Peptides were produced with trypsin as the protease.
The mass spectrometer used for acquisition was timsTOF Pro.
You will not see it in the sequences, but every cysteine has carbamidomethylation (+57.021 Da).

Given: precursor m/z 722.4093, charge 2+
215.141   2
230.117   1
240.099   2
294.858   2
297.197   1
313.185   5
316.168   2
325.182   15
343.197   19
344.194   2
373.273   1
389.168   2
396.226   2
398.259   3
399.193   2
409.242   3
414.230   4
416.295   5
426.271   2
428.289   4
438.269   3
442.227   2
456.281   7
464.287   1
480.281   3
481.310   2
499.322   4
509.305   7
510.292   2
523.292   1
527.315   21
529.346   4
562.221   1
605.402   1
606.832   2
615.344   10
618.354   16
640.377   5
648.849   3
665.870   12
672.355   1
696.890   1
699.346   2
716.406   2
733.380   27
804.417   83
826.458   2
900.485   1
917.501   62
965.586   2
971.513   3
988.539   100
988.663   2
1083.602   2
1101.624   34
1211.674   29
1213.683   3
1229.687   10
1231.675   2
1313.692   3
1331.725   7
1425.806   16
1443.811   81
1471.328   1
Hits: {"LTQIAIADSDKLR": "99%"}
Modifications: none
Molecular formula: C62H110N18O21
Calculated monoisotopic mass: 1442.8093 Da
Share of listed intensity explained: 86%
Bonds covered: 9 of 12
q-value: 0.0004
Order taken from the database: S9-D10, K11-R13
Ions assigned:
215.141   2 [b2]
230.117   1 [?]
240.099   2 [?]
294.858   2 [?]
297.197   1 [?]
313.185   5 [internal QIA]
316.168   2 [?]
325.182   15 [b3-H2O]
343.197   19 [b3]
344.194   2 [?]
373.273   1 [?]
389.168   2 [?]
396.226   2 [?]
398.259   3 [?]
399.193   2 [?]
409.242   3 [?]
414.230   4 [internal TQIA]
416.295   5 [y3]
426.271   2 [internal QIAI]
428.289   4 [?]
438.269   3 [b4-H2O]
442.227   2 [?]
456.281   7 [b4]
464.287   1 [?]
480.281   3 [?]
481.310   2 [?]
499.322   4 [a5]
509.305   7 [b5-H2O]
510.292   2 [b5-NH3]
523.292   1 [?]
527.315   21 [b5]
529.346   4 [?]
562.221   1 [?]
605.402   1 [?]
606.832   2 [y11-NH3 2+]
615.344   10 [y11 2+]
618.354   16 [y5]
640.377   5 [?]
648.849   3 [?]
665.870   12 [y12 2+]
672.355   1 [?]
696.890   1 [?]
699.346   2 [?]
716.406   2 [?]
733.380   27 [y6]
804.417   83 [y7]
826.458   2 [b8]
900.485   1 [y8-NH3]
917.501   62 [y8]
965.586   2 [?]
971.513   3 [y9-NH3]
988.539   100 [y9]
988.663   2 [?]
1083.602   2 [y10-H2O]
1101.624   34 [y10]
1211.674   29 [y11-H2O]
1213.683   3 [?]
1229.687   10 [y11]
1231.675   2 [?]
1313.692   3 [y12-NH3]
1331.725   7 [?]
1425.806   16 [?]
1443.811   81 [precursor]
1471.328   1 [?]